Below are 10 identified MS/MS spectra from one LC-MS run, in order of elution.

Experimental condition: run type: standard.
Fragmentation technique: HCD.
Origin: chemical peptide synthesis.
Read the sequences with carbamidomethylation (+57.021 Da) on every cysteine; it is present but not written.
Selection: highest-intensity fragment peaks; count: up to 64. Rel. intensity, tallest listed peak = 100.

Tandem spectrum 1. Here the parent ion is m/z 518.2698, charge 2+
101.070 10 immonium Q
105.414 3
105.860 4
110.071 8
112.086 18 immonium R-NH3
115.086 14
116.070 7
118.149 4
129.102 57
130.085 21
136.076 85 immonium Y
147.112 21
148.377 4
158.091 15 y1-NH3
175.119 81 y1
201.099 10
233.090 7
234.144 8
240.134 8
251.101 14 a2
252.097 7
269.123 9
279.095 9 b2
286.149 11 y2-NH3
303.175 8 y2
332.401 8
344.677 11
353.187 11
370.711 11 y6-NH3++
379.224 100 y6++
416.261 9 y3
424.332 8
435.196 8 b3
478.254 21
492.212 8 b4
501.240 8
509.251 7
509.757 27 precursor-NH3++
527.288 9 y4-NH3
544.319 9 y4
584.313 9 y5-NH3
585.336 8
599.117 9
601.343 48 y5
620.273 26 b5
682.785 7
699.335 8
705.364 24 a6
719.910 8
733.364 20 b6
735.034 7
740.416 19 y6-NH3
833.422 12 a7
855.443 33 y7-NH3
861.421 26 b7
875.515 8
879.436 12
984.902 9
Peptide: YDRGQLQR (confidence 99%)
Precursor mass error: -0.7 ppm; Measured neutral mass: 1034.525 Da

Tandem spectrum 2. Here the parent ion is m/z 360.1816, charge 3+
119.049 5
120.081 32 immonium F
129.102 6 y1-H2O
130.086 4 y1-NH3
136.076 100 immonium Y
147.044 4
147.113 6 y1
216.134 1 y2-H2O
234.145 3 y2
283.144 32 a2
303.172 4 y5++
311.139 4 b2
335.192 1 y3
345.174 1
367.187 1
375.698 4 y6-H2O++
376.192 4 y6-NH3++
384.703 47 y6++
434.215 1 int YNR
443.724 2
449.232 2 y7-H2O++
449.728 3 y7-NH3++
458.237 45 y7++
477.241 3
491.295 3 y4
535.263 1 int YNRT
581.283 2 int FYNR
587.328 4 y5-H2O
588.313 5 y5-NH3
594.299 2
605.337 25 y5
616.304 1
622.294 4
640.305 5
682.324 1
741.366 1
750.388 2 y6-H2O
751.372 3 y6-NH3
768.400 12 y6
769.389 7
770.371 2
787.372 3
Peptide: YFYNRTSK (confidence 99%)
Precursor mass error: -1.3 ppm; Measured neutral mass: 1077.523 Da

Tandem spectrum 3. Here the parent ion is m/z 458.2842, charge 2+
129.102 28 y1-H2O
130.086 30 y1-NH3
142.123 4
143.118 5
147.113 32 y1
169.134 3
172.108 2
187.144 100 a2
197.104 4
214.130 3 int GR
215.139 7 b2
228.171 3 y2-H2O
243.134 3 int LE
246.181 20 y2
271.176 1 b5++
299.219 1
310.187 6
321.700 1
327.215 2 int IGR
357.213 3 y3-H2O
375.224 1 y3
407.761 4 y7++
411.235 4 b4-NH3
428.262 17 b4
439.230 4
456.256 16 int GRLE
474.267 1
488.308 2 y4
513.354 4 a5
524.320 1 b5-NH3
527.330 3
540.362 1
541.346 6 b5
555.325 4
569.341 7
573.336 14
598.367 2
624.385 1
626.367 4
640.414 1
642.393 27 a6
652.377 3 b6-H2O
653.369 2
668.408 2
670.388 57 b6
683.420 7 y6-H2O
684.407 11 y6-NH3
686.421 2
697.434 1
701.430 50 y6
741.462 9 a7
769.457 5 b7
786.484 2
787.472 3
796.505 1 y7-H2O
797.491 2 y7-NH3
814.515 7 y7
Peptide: TIGRLEVK (confidence 99%)
Precursor mass error: -1.2 ppm; Measured neutral mass: 914.554 Da

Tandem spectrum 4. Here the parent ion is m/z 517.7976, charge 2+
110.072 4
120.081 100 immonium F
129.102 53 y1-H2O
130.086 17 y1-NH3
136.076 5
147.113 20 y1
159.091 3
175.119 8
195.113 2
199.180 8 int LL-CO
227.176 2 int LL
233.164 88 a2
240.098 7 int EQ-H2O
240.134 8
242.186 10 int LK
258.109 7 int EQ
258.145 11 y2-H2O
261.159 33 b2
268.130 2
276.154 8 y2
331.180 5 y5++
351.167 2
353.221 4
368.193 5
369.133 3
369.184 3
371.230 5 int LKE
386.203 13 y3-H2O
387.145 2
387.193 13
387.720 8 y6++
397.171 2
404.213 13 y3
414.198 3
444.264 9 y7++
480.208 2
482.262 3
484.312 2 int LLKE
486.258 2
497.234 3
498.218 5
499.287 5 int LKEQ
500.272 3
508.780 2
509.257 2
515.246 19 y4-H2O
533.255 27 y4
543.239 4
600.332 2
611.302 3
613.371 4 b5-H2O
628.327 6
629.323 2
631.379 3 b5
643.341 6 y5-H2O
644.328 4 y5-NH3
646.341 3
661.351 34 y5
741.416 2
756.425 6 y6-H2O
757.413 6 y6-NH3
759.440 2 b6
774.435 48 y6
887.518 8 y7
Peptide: FLLKEQEK (confidence 99%)
Precursor mass error: -0.1 ppm; Measured neutral mass: 1033.581 Da

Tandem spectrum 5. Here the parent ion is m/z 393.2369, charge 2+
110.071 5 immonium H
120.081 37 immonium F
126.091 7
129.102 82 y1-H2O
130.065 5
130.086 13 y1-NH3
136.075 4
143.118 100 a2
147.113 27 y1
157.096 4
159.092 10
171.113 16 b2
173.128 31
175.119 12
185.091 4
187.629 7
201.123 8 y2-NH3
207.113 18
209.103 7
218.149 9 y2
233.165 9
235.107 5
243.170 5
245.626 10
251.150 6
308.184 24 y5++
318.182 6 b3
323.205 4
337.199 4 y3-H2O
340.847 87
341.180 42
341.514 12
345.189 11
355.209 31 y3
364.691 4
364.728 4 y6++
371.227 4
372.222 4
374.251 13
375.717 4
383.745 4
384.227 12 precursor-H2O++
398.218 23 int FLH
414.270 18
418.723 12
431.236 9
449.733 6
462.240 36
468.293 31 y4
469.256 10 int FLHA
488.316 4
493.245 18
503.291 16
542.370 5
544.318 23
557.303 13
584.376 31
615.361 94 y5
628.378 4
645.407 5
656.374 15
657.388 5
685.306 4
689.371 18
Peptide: GLFLHAK (confidence 99%)
Precursor mass error: -0.4 ppm; Measured neutral mass: 784.459 Da

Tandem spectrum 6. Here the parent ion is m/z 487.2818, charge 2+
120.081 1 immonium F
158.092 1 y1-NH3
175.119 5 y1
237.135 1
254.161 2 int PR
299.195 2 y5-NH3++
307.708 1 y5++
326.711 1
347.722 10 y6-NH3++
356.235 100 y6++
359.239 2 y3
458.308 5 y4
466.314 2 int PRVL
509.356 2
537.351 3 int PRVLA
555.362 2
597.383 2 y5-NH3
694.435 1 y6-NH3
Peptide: FDPRVLAR (confidence 99%)
Precursor mass error: -1.5 ppm; Measured neutral mass: 972.549 Da

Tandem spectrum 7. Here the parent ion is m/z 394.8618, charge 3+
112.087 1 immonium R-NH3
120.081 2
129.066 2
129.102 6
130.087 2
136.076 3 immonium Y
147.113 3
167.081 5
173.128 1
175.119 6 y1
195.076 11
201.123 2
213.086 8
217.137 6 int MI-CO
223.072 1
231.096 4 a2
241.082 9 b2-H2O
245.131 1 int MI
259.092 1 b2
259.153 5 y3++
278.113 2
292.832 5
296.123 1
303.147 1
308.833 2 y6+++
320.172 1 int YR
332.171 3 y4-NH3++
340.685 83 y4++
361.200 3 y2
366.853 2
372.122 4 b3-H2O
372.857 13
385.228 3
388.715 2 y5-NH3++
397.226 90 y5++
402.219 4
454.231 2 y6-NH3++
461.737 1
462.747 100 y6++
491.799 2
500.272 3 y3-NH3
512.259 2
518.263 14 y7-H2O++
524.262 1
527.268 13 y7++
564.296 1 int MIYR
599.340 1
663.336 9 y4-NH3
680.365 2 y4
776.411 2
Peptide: EEMIYRWR (confidence 99%)
Precursor mass error: -1.3 ppm; Measured neutral mass: 1181.564 Da

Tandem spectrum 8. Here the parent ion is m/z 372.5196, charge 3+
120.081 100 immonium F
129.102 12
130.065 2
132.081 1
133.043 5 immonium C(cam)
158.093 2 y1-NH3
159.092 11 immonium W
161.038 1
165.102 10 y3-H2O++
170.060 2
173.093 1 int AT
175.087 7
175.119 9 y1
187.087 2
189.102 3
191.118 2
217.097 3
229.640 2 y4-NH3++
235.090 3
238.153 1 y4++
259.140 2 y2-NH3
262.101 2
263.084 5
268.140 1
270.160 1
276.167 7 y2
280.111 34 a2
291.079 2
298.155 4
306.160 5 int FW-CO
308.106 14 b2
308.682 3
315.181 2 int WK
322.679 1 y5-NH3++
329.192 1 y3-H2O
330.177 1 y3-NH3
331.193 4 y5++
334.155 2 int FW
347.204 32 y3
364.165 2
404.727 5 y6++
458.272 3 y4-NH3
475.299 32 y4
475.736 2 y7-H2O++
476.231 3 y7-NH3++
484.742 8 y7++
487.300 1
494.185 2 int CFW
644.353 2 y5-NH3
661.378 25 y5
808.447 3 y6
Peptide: FCFWKATR (confidence 99%)
Precursor mass error: -1.1 ppm; Measured neutral mass: 1114.537 Da

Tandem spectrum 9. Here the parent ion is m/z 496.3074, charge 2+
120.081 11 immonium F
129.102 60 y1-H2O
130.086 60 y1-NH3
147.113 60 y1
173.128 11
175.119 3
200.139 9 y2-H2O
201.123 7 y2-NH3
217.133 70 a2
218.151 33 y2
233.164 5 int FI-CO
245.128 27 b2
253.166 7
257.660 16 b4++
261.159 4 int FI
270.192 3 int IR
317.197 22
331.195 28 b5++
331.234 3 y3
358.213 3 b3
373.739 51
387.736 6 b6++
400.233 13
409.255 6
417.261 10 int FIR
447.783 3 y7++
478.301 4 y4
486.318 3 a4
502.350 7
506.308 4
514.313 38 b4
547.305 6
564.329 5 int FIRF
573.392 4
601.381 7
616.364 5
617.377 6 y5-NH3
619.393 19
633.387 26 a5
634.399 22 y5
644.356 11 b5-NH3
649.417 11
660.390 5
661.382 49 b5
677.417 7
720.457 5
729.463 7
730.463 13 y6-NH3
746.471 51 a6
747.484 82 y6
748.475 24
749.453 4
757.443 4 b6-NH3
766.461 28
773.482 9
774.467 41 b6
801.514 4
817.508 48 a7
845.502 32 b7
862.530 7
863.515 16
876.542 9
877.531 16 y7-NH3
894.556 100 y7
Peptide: PFIRFIAK (confidence 99%)
Precursor mass error: -1.2 ppm; Measured neutral mass: 990.600 Da

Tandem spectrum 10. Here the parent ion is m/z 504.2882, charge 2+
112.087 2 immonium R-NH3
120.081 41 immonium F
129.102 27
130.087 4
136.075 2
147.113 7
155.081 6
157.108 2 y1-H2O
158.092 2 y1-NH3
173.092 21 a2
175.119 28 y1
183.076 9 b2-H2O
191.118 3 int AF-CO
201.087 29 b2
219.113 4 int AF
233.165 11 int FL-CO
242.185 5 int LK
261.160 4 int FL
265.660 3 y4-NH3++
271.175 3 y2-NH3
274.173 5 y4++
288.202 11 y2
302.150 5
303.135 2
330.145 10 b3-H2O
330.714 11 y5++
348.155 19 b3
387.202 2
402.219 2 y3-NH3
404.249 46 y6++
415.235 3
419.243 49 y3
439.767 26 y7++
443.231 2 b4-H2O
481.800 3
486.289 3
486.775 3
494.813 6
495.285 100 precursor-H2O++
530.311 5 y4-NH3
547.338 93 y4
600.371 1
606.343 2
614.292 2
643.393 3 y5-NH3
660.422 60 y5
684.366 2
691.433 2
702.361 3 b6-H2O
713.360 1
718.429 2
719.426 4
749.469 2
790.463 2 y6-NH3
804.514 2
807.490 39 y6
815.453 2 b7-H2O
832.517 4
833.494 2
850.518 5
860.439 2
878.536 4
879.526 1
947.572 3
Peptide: EAFLKMLR (confidence 99%)
Precursor mass error: -1.5 ppm; Measured neutral mass: 1006.562 Da